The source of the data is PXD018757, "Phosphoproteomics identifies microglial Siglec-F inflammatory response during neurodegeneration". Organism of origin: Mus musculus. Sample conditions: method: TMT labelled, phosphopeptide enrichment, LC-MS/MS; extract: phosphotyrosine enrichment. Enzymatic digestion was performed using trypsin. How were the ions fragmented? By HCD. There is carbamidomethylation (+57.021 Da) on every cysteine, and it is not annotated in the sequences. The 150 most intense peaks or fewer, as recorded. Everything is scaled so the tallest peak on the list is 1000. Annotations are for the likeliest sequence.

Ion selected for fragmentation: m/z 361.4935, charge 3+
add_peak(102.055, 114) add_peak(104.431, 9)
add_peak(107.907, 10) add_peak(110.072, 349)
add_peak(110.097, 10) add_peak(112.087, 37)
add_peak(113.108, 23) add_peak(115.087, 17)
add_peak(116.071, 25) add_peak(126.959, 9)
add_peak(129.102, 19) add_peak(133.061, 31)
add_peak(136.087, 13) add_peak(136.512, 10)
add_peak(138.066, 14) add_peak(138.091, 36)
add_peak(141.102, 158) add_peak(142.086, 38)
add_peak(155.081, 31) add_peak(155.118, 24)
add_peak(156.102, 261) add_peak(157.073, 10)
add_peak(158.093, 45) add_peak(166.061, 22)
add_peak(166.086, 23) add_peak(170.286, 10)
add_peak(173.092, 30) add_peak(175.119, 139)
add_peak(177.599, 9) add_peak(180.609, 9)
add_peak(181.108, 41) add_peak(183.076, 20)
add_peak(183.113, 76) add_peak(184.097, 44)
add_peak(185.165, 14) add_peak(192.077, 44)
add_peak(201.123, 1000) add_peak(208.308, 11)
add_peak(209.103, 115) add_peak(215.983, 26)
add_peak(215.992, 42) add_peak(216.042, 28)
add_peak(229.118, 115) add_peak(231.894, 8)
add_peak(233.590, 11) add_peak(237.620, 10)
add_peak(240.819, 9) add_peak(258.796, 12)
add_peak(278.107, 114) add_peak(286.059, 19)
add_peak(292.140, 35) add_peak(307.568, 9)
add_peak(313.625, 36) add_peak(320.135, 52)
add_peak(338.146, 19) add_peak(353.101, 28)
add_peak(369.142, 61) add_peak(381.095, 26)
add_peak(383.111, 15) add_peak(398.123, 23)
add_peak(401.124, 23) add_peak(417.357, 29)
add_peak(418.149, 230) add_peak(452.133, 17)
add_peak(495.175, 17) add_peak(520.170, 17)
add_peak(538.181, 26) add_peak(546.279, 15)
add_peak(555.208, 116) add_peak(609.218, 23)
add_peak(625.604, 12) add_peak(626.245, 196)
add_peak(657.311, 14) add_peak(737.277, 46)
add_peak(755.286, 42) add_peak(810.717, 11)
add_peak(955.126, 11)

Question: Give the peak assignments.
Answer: y1 +R = 175.119, y2 +Y[Phospho] = 418.149, y3 +H = 555.208, y3(2+) = 278.107, y4 +A = 626.245, y4(2+) = 313.625, y5 +E = 755.286, b2 +DI = 229.118, y1-NH3 = 158.093, y2-NH3 = 401.124, y3-NH3 = 538.181, y4-NH3 = 609.218, y5-H2O = 737.277, y5-H2O(2+) = 369.142, a2 = 201.123, internal-AH-CO = 181.108, internal-AH = 209.103, internal-EAH-H2O = 320.135, internal-EAH = 338.146, internal-HY[Phospho]-CO = 353.101, internal-HY[Phospho] = 381.095, internal-AHY[Phospho] = 452.133, imm E = 102.055, imm H = 110.072, imm R-NH3 = 112.087, imm Y(ph) = 216.042

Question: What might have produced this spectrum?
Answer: DIVEAHY[Phospho]R
Reliability: 99%

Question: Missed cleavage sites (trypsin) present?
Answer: No.